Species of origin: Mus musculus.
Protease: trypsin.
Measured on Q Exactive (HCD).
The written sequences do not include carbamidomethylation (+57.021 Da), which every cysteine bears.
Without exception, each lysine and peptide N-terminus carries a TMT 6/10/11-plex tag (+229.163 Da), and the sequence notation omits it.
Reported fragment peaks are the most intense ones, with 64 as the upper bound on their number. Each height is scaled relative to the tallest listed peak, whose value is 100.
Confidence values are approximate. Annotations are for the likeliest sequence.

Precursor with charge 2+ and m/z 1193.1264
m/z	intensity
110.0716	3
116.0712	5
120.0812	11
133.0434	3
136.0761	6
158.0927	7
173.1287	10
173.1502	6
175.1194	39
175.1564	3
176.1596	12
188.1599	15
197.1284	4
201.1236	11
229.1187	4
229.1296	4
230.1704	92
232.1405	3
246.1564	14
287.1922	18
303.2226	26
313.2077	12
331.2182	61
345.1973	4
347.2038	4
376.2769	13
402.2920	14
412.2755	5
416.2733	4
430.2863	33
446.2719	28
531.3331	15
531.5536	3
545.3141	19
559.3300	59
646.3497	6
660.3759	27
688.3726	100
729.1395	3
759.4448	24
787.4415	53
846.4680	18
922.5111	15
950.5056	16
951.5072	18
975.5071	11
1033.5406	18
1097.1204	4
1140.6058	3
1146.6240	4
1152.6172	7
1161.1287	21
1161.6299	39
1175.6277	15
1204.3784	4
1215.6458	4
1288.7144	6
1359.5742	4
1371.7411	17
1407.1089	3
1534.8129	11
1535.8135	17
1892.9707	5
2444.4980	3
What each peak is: 175.1194: y1, 246.1564: y2, 347.2038: y3, 446.2719: y4, 646.3497: y6, 846.4680: y8, 975.5071: y9, 1175.6277: y11, 1288.7144: y12, 331.2182: b1, 430.2863: b2, 559.3300: b3, 688.3726: b4, 787.4415: b5, 950.5056: b6, 158.0927: y1-17, 229.1296: y2-17, 1371.7411: y13-64, 1534.8129: y14-64, 412.2755: b2-18, 1033.5406: b7-64, 1146.6240: b8-64, 303.2226: a1, 402.2920: a2, 531.3331: a3, 660.3759: a4, 759.4448: a5, 922.5111: a6, 1161.1287: parent-64(2+), 173.1287: int LS-28, 201.1236: int LS, 229.1187: int VE, 136.0761: immonium Y, 230.1704: whole tag, 951.5072: b6 iso1, 1161.6299: parent-64(2+) iso1, 1535.8135: y14-64 iso1
Interpretation: TVEEVYM[Oxidation]LSIESLAEVTAR
Reliability: near certain
Alternatives: none close
PTMs: oxidation on M7
Molecular formula: C101[13C]4H174N23[15N]O36S
Precursor error: +1.5 ppm
Bond coverage: 15 of 18
From protein: Protein Noxp20 (Fam114a1, Q9D281)
Location: 440-458
Measured neutral mass: 2384.238 Da
Stretches of unproven order: S9-I10, S12-L13, A14-E15